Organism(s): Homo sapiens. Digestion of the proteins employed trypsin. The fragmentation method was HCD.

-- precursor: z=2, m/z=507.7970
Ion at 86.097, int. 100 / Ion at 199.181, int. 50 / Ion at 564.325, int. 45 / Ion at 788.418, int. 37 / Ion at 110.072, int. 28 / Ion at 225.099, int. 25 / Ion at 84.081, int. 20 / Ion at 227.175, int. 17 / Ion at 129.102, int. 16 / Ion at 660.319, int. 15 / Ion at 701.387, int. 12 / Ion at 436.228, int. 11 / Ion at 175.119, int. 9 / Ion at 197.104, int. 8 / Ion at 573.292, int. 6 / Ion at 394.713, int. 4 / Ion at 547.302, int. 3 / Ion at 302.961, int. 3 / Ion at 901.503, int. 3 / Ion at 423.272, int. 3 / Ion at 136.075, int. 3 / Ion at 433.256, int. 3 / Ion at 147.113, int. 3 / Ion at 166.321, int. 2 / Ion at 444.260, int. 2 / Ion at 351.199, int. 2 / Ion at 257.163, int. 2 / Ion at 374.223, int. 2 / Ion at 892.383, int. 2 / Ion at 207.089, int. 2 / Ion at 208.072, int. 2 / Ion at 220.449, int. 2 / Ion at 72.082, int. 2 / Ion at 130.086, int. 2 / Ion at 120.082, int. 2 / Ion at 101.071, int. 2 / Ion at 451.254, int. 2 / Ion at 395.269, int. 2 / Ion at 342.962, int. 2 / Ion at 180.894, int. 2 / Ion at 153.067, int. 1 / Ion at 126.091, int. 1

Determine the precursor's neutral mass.
Result 1013.579 Da; calc: (m/z − 1.00728) × 2.

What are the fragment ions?
- y1 +K, 147.11
- y5, 564.33
- y6 +H, 701.39
- y6 2+, 351.20
- y7 +S, 788.42
- y7 2+, 394.71
- y8 +L, 901.50
- y8 2+, 451.25
- b2 +IL, 227.18
- y1-H2O, 129.10
- y1-NH3, 130.09
- b4-H2O, 433.26
- b6-H2O, 547.30
- a2, 199.18
- int(SH-CO), 197.10
- int(SH-H2O), 207.09
- int(SH), 225.10
- immonium K-NH3, 84.08
- immonium L/I, 86.10
- immonium H, 110.07
- immonium F, 120.08

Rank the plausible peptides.
- ILSHGGFRK (99%)